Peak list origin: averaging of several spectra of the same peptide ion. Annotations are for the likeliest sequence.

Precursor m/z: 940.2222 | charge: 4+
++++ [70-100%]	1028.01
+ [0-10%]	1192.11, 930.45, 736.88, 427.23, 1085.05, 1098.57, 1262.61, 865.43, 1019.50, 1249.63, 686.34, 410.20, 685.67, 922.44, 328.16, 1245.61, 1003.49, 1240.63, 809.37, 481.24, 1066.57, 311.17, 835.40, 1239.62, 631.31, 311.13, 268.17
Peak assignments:
  736.88 y12++
  865.43 y14++
  1028.01 y17++
  685.67 y17+++
  1192.11 y20++
  328.16 b4
  427.23 b5
  1262.61 b14
  1066.57 y9-NH3
  1019.50 y17-NH3++
  1239.62 y21-H2O++
  311.13 b4-NH3
  410.20 b5-NH3
  481.24 b6-NH3
Candidates, best first:
  GGVNVAAGTGISN(deam)YINTIPVEEQPEYPGNLELERR | toss-up
  GGVNVAAGTGISNYIN(deam)TIPVEEQPEYPGNLELERR | long shot
Localization is not certain.

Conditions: The biological material was derived from Escherichia coli. For these spectra the fragmentation method was HCD.